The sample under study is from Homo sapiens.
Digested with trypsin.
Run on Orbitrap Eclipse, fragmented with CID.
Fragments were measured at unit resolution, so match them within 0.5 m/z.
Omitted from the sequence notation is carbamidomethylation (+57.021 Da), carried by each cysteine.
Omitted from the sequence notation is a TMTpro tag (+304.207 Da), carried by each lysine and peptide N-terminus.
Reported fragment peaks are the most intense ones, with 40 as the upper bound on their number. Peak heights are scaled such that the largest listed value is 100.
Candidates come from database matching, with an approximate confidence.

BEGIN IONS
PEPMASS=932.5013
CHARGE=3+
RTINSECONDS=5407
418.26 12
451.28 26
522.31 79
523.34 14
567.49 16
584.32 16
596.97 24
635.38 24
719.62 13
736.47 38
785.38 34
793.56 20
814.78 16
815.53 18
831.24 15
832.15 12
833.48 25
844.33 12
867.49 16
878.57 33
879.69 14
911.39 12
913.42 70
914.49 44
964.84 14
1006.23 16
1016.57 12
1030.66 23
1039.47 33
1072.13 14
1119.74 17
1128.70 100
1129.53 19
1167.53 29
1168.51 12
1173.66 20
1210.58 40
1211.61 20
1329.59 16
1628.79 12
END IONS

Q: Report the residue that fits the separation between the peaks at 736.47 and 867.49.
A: They sit 131.02 apart, and that matches methionine (M) (residue mass 131.04).

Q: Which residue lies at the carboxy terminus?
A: Lysine [K].

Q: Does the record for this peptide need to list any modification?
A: No, none to report.

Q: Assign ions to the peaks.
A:
y1: 451.28
y2: 522.31
y2 isotope: 523.34
y8^2+: 584.32
y3: 635.38
y4: 736.47
b4: 785.38
y12^2+: 793.56
b12^2+: 814.78
y5: 867.49
b13^2+: 878.57
b5: 913.42
b5 isotope: 914.49
b15^2+: 964.84
y16^2+: 1006.23
b16^2+: 1030.66
y7: 1039.47
b17-H2O^2+: 1072.13
b18-H2O^2+: 1128.70
y8: 1167.53
y8 isotope: 1168.51
b8: 1210.58
b8 isotope: 1211.61
b12: 1628.79

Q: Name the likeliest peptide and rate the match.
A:
  GYFIQPTVFGDVQDGMTIAK, very strong, 99%

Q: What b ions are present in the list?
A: b4, b5, b8, b12, b13, b15 and b16.

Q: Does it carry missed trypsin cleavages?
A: Count: 0.

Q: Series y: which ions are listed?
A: y1, y2, y3, y4, y5, y7, y8, y12 and y16.